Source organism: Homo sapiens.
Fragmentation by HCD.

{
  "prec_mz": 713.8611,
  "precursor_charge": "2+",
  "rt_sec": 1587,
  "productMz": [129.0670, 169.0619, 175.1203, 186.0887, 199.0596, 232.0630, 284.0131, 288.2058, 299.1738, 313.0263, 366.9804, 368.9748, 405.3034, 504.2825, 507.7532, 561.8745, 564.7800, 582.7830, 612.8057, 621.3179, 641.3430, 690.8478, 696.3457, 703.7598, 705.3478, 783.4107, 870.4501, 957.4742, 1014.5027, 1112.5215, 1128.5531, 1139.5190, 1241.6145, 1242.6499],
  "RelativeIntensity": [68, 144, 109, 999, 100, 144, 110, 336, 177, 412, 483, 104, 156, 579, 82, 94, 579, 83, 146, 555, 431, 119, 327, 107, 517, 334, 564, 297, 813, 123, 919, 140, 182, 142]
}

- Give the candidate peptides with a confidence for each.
  GQLNGSSAAHSEIR, 0.99

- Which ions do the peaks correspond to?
  169.0619: b2-NH3; 175.1203: y1; 186.0887: b2; 288.2058: y2; 299.1738: b3; 504.2825: y4; 507.7532: y10^2; 564.7800: y11^2; 612.8057: y12-NH3^2; 621.3179: y12^2; 641.3430: y5; 705.3478: parent-NH3^2; 783.4107: y7; 870.4501: y8; 957.4742: y9; 1014.5027: y10; 1128.5531: y11; 1139.5190: b12; 1241.6145: y12